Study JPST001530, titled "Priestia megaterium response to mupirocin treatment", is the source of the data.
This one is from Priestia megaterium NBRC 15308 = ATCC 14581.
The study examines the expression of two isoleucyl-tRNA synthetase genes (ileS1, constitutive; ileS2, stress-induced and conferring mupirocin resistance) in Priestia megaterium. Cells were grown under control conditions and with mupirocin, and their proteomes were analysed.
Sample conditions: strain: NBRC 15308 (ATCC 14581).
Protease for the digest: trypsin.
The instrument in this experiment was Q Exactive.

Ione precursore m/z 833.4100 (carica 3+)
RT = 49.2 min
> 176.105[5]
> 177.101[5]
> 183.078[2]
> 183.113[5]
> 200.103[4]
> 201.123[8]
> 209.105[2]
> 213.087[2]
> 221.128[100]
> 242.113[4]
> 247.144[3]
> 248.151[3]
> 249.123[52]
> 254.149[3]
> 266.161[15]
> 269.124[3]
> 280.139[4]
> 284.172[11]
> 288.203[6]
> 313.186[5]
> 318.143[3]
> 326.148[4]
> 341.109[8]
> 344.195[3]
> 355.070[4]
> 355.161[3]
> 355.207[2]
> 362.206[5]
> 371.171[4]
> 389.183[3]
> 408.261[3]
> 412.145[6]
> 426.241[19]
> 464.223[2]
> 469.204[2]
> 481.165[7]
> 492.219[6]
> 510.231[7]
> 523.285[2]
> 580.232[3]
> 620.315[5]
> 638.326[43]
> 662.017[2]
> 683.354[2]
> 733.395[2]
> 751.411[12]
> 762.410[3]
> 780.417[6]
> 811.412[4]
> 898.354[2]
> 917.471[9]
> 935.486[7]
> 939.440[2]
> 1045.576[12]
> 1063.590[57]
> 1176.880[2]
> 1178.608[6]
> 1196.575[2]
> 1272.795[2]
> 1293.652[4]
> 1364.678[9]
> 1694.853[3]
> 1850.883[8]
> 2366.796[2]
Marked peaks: 284.172: y2+, 355.207: y3+, 426.241: y4+, 638.326: y6+, 751.411: y7+, 1063.590: y10+, 1178.608: y11+, 1293.652: y12+, 1364.678: y13+, 811.412: y16++, 1850.883: y19+, 249.123: b2+, 362.206: b3+, 266.161: y2-H2O+, 620.315: y6-H2O+, 733.395: y7-H2O+, 1045.576: y10-H2O+, 523.285: y10-H2O++, 344.195: b3-H2O+, 221.128: a2+, 183.113: int(LS-H2O), 200.103: int(AQ), 201.123: int(LS), 209.105: int(AH), 213.087: int(DP), 280.139: int(AAH), 313.186: int(PSK), 355.161: int(PDAA), 492.219: int(PDAAH)
Match: TFLSAQGGDASVADDPSKLPDAAHK
Match confidence: 0.99
Chemical formula: C107H168N30O39
Calculated monoisotopic mass: 2497.2085 Da
Share of listed intensity explained: 76%
Measured neutral mass: 2497.208 Da
Stretches of unproven order: T1-F2, S4-Q6, G7-D9, A10-V12, P16-K18, P20-D21, H24-K25